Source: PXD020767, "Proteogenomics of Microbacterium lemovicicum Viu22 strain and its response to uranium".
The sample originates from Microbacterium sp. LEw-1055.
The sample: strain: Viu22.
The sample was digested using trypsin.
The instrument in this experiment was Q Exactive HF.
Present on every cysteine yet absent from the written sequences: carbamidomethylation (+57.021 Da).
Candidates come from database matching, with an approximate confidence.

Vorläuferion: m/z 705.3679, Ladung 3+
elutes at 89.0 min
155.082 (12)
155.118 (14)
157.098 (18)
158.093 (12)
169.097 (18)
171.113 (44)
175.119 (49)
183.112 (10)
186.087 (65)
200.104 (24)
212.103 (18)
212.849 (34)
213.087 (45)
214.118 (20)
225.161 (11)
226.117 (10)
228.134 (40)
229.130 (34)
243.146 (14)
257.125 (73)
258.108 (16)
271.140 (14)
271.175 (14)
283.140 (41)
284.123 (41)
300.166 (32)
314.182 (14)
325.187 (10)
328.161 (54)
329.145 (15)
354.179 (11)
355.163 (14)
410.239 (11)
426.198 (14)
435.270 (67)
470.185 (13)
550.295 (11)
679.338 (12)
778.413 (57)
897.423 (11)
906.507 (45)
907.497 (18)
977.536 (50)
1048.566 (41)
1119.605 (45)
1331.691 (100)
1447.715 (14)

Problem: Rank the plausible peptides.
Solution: GVIGGAAAADPDAAAKVEDLFR (almost certain)

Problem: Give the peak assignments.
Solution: 157.098 (b2+) | 158.093 (y1-NH3+) | 175.119 (y1+) | 186.087 (internal GGA) | 200.104 (internal GAA) | 214.118 (internal AAA) | 228.134 (internal IGG) | 257.125 (internal GGAA) | 258.108 (internal AAD) | 271.140 (internal GAAA) | 271.175 (internal AAK) | 284.123 (internal ADP) | 329.145 (internal AAAD) | 426.198 (internal PDAAA) | 435.270 (y3+) | 550.295 (y4+) | 679.338 (y5+) | 778.413 (y6+) | 906.507 (y7+) | 977.536 (y8+) | 1048.566 (y9+) | 1119.605 (y10+) | 1331.691 (y12+)

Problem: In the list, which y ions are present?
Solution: y1, y3, y4, y5, y6, y7, y8, y9, y10 and y12.

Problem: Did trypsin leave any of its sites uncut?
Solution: Cleavage was missed after K16, for a total of 1.